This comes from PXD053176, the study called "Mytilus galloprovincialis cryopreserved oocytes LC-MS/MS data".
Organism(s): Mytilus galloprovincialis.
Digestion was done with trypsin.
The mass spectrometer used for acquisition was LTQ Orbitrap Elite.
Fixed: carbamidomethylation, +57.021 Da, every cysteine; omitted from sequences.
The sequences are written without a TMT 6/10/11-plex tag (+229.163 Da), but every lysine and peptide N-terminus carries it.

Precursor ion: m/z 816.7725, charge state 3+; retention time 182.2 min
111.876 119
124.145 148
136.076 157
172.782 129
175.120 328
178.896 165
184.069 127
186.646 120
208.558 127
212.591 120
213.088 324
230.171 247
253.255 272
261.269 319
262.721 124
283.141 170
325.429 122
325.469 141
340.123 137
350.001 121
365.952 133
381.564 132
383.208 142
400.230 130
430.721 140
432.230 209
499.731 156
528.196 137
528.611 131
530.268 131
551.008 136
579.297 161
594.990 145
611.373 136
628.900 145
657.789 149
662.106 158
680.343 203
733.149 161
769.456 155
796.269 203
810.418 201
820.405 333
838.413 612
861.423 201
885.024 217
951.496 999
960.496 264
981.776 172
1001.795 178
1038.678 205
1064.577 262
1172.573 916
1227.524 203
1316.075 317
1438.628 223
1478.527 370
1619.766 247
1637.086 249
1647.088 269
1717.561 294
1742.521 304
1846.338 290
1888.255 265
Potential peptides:
* SDFTGTLIVIPDVATMASPGAR	near certain, 99%
Molecular formula: C105[13C]4H179N26[15N]O34S; Bonds covered: 11 of 21
Annotated peaks: 175.12: y1; 230.17: intact tag; 383.21: y4-NH3; 400.23: y4; 432.23: b2; 579.30: b3; 680.34: b4; 810.42: a6; 820.41: b6-H2O; 838.41: b6; 861.42: y9; 951.50: b7; 960.50: y10; 1064.58: b8; 1172.57: y12